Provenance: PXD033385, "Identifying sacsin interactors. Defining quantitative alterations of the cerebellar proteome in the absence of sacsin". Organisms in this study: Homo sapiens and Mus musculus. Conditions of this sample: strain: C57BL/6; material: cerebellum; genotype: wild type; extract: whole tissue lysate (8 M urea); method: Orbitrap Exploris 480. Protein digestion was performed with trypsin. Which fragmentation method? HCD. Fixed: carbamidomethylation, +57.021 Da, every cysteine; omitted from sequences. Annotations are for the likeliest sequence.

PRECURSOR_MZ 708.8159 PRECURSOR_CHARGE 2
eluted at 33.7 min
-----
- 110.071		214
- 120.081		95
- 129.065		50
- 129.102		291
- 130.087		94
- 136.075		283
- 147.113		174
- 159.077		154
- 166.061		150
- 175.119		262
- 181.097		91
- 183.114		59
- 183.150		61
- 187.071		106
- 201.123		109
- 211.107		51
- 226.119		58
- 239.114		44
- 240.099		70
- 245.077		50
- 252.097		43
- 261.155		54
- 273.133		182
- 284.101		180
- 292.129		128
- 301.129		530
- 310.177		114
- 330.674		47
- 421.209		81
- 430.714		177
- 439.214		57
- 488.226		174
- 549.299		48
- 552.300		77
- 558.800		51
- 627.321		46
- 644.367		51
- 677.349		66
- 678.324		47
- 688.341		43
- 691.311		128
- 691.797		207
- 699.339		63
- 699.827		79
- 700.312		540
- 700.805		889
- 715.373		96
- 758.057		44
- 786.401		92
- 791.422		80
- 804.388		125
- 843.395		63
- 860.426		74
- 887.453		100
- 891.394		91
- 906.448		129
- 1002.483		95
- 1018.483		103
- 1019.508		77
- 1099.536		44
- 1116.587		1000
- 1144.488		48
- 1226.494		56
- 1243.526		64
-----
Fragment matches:
129.102	y1-H2O
130.087	y1-NH3
136.075	immonium Y
147.113	y1
159.077	a2
187.071	b2
310.177	y2
421.209	y3-H2O
439.214	y3
552.300	y4
700.312	parent-NH3++
715.373	y5
786.401	y6
887.453	y7
1002.483	y8
First choice: DANNDTAYIEYK
Assignment confidence: 99%
Formula: C61H89N15O24
Error: -2.3 ppm
Explained intensity: 26%
Cleavages seen: 9 of 11
Order taken from the database: D1-A2